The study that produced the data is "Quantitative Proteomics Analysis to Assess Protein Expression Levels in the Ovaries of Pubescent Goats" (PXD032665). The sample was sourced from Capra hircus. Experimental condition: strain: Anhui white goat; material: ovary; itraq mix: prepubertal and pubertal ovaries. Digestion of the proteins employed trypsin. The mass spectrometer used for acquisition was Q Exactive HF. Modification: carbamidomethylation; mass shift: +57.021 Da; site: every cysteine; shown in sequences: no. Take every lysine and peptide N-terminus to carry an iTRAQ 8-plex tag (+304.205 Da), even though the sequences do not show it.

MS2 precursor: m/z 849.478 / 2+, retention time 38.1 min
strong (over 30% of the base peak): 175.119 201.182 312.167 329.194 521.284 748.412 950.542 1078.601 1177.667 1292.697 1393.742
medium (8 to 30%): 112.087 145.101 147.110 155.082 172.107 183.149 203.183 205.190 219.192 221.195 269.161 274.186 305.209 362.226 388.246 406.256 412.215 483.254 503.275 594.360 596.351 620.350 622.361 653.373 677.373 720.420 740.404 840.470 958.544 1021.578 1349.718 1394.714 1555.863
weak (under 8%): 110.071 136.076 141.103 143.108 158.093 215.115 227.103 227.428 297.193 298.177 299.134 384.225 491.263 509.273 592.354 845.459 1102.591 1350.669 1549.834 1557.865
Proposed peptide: TDVGAPISGPGIPGR
Probability correct: 0.99
Other contenders: -
PTMs: only the fixed ones
Formula: C67[13C]7H124N21[15N]O23
Intensity explained: 63%
Backbone bonds with an ion: 11 of 14
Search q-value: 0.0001
Residues whose order the peaks leave open: P10-I12, P13-G14
What each peak is:
- y_1, 175.119
- y_3, 329.194
- y_6, 596.351
- y_7, 653.373
- y_8, 740.404
- y_10, 950.542
- y_11, 1021.578
- y_12, 1078.601
- y_13, 1177.667
- y_14, 1292.697
- b_1, 406.256
- b_2, 521.284
- b_3, 620.350
- b_4, 677.373
- b_5, 748.412
- b_6, 845.459
- b_7, 958.544
- b_9, 1102.591
- y_1-NH3, 158.093
- y_2-NH3, 215.115
- y_3-NH3, 312.167
- b_2-H2O, 503.275
- a_3, 592.354
- a_5, 720.420
- precursor-H2O^2, 840.470
- int GP, 155.082
- int PIS, 298.177
- int SGPG, 299.134
- int PISGPG, 509.273
- immonium R-NH3, 112.087